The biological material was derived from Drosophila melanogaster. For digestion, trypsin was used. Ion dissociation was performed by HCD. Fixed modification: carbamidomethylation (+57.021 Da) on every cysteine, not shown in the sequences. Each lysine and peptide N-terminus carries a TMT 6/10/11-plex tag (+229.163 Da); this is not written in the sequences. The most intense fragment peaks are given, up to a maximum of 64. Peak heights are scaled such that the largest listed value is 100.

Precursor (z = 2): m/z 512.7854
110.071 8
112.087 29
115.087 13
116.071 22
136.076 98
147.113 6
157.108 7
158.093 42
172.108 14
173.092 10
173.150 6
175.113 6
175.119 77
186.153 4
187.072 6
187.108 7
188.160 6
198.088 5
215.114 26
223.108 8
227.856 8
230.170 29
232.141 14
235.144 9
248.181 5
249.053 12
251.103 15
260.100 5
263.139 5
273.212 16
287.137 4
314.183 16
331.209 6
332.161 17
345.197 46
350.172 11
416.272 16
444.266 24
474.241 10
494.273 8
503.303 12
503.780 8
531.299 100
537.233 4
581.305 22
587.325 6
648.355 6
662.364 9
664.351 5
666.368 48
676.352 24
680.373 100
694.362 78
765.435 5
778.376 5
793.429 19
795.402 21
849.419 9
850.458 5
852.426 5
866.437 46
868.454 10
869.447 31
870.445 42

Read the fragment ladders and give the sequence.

Neutral precursor mass: 1023.556 Da, from m/z 512.7854 at charge 2+.

y ions: C-terminus first, starting mass water plus a proton (19.018):
y1 175.119: +156.101 = R
y2 232.141: +57.022 = G
y3 331.209: +99.068 = V
y4 494.273: +163.064 = Y
y5 581.305: +87.032 = S
y6 680.373: +99.068 = V
Step from the final y ion to the whole peptide (MH+): 344.19 = D with the terminal +229.16

We read the b series from the N-terminus, starting from a proton (1.007):
b1 345.197: +344.190 = D with the terminal +229.16
b2 444.266: +99.069 = V
b3 531.299: +87.033 = S
b4 694.362: +163.063 = Y
b5 793.429: +99.067 = V
b6 850.458: +57.029 = G
End of the b ladder to MH+ - H2O: 156.09 = R

Record: peptide DVSYVGR, matched; mass 1023.555 Da, calculated.

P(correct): 0.99
Peak identities: 531.299 is b3, 680.373 is y6, 136.076 is immonium Y, 694.362 is b4, 175.119 is y1, 666.368 is a4, 345.197 is b1, 158.093 is y1-NH3, 230.170 is whole tag, 112.087 is immonium R-NH3, 215.114 is y2-NH3, 444.266 is b2, 676.352 is b4-H2O, 581.305 is y5, 793.429 is b5, 332.161 is internal VSY-H2O, 416.272 is a2, 314.183 is y3-NH3, 251.103 is internal SY, 232.141 is y2, 503.303 is a3, 350.172 is internal VSY, 662.364 is y6-H2O, 235.144 is internal YV-CO, 494.273 is y4, 503.780 is p-H2O 2+, 223.108 is internal SY-CO, 187.108 is internal VS, 157.108 is y1-H2O, 331.209 is y3, 765.435 is a5, 263.139 is internal YV, 850.458 is b6